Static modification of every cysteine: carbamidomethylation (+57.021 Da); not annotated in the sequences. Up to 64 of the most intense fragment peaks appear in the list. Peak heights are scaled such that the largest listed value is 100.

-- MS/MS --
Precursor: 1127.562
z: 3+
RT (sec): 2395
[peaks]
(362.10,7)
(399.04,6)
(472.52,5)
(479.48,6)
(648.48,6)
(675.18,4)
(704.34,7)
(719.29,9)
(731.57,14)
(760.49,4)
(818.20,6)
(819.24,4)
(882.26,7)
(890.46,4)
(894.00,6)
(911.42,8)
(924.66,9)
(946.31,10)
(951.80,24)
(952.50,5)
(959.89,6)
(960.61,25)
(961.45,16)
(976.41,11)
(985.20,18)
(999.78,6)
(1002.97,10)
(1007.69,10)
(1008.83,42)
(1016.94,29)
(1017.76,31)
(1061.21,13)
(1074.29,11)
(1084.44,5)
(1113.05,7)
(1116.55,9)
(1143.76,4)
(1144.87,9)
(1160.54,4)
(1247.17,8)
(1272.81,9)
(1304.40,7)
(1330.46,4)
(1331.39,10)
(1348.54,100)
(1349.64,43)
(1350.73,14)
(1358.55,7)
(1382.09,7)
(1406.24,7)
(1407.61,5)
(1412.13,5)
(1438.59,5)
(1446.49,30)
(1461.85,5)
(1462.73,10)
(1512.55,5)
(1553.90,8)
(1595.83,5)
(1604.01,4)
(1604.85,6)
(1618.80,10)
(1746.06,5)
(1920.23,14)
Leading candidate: WADM(ox)VAAEKQLM(ox)NDQGVIPIYQQASATLTR 0.90
Modified residues: oxidation on M4 and oxidation on M12
Calculated mass: 3379.6541 Da
Intensity explained: 45%
Bonds covered: 10 of 29
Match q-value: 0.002
Protein: Oligopeptide ABC transporter, substrate binding protein (oppA, F9UN51)
Ions assigned:
- y12, 1348.54
- y12 isotope, 1349.64
- b26++, 1446.49
- b18++, 1016.94
- b17++, 960.61
- b17-H2O++ or b17-NH3++, 951.80
- y13++, 731.57
- b14-NH3, 1618.80
- b23++, 1331.39
- y7, 719.29
- b20-H2O++, 1113.05
- b15++, 882.26
- y25++, 1382.09
- y6, 648.48
- y16, 1746.06
- y13, 1461.85
- b29++, 1604.01
- b8, 890.46

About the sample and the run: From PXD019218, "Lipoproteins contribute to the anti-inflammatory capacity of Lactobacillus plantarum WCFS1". Sampled organism(s): Lactiplantibacillus plantarum WCFS1. Experimental condition: strain: WCFS1; material: culture supernatant proteins; medium: chemically defined medium; extract: TCA precipitation, SDS-PAGE gel slices; genotype: lgt deletion mutant; fraction: gel slice 2. The sample was digested using trypsin. Mass spectrometer LTQ Orbitrap, fragmentation CID. The fragment scans are low resolution (about ±0.5 m/z).